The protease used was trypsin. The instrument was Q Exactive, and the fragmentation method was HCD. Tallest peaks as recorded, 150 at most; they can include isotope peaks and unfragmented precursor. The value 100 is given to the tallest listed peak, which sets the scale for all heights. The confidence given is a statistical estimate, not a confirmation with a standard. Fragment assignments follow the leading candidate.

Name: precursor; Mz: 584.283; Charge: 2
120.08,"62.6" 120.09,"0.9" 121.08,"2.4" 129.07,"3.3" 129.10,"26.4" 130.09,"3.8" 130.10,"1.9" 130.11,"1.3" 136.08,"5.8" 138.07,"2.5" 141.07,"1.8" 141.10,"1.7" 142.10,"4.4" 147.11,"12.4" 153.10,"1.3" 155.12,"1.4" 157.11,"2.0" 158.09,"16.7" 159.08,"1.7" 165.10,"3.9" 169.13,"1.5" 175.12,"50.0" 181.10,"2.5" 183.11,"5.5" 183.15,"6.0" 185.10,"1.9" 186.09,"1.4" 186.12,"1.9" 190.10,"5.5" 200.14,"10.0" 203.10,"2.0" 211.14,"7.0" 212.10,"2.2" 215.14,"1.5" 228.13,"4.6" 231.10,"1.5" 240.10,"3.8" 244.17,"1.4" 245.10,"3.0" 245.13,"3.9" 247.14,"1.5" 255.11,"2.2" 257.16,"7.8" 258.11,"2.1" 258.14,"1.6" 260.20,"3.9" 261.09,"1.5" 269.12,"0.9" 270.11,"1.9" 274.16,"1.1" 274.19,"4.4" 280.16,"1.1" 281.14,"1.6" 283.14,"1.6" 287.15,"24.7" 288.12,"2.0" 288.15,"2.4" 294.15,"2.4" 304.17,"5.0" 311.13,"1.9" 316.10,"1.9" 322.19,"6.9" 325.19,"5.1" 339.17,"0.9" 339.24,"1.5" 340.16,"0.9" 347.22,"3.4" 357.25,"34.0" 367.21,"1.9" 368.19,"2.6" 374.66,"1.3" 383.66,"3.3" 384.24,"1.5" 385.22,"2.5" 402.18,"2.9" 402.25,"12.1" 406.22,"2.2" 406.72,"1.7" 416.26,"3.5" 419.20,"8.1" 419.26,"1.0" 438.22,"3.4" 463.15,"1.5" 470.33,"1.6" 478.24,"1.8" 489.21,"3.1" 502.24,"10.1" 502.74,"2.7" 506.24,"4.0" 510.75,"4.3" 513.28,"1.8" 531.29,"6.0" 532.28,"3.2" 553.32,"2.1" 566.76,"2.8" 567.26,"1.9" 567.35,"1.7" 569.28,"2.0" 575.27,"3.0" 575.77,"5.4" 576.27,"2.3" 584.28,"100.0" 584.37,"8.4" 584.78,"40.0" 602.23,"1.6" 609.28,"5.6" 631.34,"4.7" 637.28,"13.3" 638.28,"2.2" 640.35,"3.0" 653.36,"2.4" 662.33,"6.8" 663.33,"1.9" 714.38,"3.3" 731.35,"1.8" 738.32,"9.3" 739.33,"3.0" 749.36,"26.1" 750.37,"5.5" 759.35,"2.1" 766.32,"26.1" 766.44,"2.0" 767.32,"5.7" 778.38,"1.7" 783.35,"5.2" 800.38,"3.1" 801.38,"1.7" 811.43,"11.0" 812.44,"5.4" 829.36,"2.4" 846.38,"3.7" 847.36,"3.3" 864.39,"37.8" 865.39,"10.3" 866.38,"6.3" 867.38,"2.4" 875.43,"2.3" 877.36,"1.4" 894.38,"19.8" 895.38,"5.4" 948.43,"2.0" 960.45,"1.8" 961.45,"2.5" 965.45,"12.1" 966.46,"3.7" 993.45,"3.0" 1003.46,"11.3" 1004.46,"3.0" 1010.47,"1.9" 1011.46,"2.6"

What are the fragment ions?
- y(1) +R, 175.12
- y(2) +V, 274.19
- y(3) +Q, 402.25
- y(4) +E, 531.29
- y(5) +M, 662.33
- y(6) +S, 749.36
- y(7) +D, 864.39
- y(8)²⁺ +R, 510.75
- b(2) +FR, 304.17
- b(3) +D, 419.20
- b(4) +S, 506.24
- b(5) +M, 637.28
- b(6) +E, 766.32
- b(6)²⁺, 383.66
- b(7) +Q, 894.38
- b(8) +V, 993.45
- y(1)-H2O, 157.11
- y(1)-NH3, 158.09
- y(2)-NH3, 257.16
- y(3)-H2O, 384.24
- y(3)-NH3, 385.22
- y(4)-H2O, 513.28
- y(6)-H2O, 731.35
- y(7)-H2O, 846.38
- y(7)-NH3, 847.36
- y(8)-NH3, 1003.46
- y(8)-NH3²⁺, 502.24
- b(2)-NH3, 287.15
- b(3)-NH3, 402.18
- b(4)-NH3, 489.21
- b(6)-H2O²⁺, 374.66
- a(4), 478.24
- a(5), 609.28
- a(6), 738.32
- a(7), 866.38
- a(8), 965.45
- prec-H2O²⁺, 575.27
- prec-NH3²⁺, 575.77
- prec²⁺, 584.28
- int QV-CO, 200.14
- int QV, 228.13
- int EQ-H2O, 240.10
- int EQ, 258.11
- int ME, 261.09
- int DSME, 463.15
- immonium F, 120.08
- immonium F M+1, 121.08
- b(2)-NH3 M+1, 288.15
- y(8)-NH3²⁺ M+1, 502.74
- prec-NH3²⁺ M+1, 576.27
- prec²⁺ M+1, 584.78
- b(5) M+1, 638.28
- y(5) M+1, 663.33
- a(6) M+1, 739.33
- y(6) M+1, 750.37
- b(6) M+1, 767.32
- y(7) M+1, 865.39
- a(7) M+1, 867.38
- b(7) M+1, 895.38
- a(8) M+1, 966.46
- y(8)-NH3 M+1, 1004.46

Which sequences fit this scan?
FRDSMEQVR
P(correct): 99%

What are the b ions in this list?
b2, b3, b4, b5, b6, b7 and b8.

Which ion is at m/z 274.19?
Assignment for m/z 274.19: y(2), i.e. the last 2 residues (VR), charge 1+.

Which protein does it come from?
Glycine--tRNA ligase (glyQS, Q73RR5), residues 422 to 430.

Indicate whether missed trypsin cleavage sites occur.
The count is 1, after R2.